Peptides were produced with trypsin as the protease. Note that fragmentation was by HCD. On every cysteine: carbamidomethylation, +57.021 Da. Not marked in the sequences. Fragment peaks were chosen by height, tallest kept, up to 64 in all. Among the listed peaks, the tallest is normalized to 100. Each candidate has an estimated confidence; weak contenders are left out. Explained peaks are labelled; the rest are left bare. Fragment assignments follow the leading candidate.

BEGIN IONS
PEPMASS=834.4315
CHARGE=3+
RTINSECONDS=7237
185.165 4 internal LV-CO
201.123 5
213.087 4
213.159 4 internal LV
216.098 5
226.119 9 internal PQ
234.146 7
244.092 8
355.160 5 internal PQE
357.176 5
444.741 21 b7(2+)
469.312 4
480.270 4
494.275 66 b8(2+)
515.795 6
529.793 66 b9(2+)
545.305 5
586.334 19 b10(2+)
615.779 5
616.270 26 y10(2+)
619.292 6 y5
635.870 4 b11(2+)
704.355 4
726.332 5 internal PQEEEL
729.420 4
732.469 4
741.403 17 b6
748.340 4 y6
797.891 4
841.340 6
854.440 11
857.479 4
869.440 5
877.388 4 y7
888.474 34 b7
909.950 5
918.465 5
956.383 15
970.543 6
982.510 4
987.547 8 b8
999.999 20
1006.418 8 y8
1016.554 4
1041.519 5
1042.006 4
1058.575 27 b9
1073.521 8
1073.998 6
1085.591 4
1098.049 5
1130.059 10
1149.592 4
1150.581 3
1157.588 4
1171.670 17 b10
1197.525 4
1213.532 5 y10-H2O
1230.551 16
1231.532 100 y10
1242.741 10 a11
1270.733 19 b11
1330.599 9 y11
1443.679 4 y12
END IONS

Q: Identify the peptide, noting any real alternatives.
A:
1. RNIPPYFVALVPQEEELDDQ(+0.98)K: very strong